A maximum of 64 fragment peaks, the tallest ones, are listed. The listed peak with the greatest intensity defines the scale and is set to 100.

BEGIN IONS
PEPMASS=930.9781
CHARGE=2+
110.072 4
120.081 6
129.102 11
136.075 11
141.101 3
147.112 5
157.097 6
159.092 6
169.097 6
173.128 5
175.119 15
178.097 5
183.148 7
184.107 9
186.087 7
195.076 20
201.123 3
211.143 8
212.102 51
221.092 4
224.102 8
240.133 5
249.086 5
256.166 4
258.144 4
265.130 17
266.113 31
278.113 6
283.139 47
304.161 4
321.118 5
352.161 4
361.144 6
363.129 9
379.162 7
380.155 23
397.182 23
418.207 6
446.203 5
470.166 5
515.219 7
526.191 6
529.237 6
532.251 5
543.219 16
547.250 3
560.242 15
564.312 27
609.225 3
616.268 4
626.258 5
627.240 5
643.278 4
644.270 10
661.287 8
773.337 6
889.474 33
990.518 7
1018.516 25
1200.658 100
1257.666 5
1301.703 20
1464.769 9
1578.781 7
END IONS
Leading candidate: NPANYTPLTPIDFIER - secure, 99%
Elemental formula: C85H129N21O26
Calculated mass: 1859.9418 Da
Error: -0.1 ppm
Bonds covered: 10 of 15
Fragment assignments: 120.081 is immonium F | 136.075 is immonium Y | 141.101 is internal PA-CO | 169.097 is internal PA | 175.119 is y1 | 183.148 is internal PL-CO | 184.107 is a2 | 186.087 is internal AN | 195.076 is b2-NH3 | 211.143 is internal PL | 212.102 is b2 | 265.130 is b3-H2O | 266.113 is b3-NH3 | 278.113 is internal NY | 283.139 is b3 | 304.161 is y2 | 379.162 is internal NYT | 380.155 is b4-NH3 | 397.182 is b4 | 446.203 is internal PANY | 532.251 is a5 | 543.219 is b5-NH3 | 547.250 is internal PANYT | 560.242 is b5 | 564.312 is y4 | 643.278 is b6-H2O | 644.270 is b6-NH3 | 661.287 is b6 | 889.474 is y7 | 990.518 is y8 | 1200.658 is y10 | 1301.703 is y11 | 1464.769 is y12

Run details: Protease for the digest: trypsin. Instrument for these spectra: Q Exactive. Peaks come from MaxQuant's processed lists, in which most multiply charged fragments are given as 1+.